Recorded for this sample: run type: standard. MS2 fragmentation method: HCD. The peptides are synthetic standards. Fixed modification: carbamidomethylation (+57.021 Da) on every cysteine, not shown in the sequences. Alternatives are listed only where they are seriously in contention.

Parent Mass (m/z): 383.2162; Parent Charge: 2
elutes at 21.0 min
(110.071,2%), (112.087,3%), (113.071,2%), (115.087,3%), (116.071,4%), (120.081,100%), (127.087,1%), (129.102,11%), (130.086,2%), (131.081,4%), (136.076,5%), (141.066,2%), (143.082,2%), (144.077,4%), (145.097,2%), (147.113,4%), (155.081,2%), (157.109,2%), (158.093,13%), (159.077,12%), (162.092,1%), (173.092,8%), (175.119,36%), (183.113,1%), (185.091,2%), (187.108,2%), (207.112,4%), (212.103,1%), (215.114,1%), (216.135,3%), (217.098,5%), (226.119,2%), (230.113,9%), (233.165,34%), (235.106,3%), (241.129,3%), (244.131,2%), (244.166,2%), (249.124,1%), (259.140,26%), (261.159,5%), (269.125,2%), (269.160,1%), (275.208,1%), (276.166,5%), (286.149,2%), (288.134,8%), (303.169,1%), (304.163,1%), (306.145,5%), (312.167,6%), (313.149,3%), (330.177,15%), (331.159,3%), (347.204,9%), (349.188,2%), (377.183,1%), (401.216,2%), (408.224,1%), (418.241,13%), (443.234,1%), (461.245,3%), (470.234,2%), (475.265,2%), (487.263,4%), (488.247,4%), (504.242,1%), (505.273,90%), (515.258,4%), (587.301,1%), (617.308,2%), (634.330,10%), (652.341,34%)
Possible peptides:
  IFSAATR (99%)
Modifications: none; Chemical formula: C34H56N10O10; Theoretical neutral mass: 764.4181 Da; Bond coverage: 6 of 6; Residues the ladder does not order: none
Peak labels: 175.12 y1, 276.17 y2, 347.20 y3, 418.24 y4, 505.27 y5, 652.34 y6, 261.16 b2, 157.11 y1-H2O, 158.09 y1-NH3, 259.14 y2-NH3, 487.26 y5-H2O, 488.25 y5-NH3, 634.33 y6-H2O, 330.18 b3-H2O, 401.22 b4-H2O, 233.17 a2, 115.09 int AA-CO, 131.08 int SA-CO, 141.07 int SA-H2O, 143.08 int AA, 145.10 int AT-CO, 155.08 int AT-H2O, 159.08 int SA, 173.09 int AT, 207.11 int FS-CO, 212.10 int SAA-H2O, 217.10 int FS-H2O, 226.12 int AAT-H2O, 230.11 int SAA, 235.11 int FS, 244.13 int AAT, 288.13 int FSA-H2O, 306.15 int FSA, 331.16 int SAAT, 377.18 int FSAA, 112.09 imm(R-NH3), 120.08 imm(F)